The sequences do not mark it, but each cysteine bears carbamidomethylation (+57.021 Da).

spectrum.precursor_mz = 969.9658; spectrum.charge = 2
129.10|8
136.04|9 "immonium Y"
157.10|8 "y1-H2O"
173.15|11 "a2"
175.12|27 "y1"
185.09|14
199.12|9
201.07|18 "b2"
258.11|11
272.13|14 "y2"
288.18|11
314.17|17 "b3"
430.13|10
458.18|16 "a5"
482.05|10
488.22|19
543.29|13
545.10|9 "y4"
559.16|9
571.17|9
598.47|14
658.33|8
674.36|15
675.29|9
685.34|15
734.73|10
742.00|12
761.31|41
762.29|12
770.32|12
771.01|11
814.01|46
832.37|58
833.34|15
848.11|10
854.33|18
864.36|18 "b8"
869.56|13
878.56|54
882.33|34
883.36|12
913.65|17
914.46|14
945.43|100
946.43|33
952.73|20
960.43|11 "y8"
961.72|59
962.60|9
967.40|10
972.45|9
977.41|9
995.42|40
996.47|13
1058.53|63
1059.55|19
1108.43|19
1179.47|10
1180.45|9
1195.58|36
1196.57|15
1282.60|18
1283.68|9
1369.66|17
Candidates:
#1 SLLDGYTNDINSTCLPR (prob. 90%)
Mods: only the fixed ones
Chemical formula: C81H131N23O30S
Mass error: +0.9 ppm
Explained intensity: 13%
Measured neutral mass: 1937.917 Da
Residues the ladder does not order: S1-L2, D4-N8, I10-T13, C14-L15

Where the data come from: The study's record names Drosophila melanogaster and Homo sapiens. Sample conditions: strain: S2. Proteins were subjected to digestion with trypsin. Acquisition was done on Orbitrap Fusion. Fragment masses are of low resolution, good to about 0.5 m/z.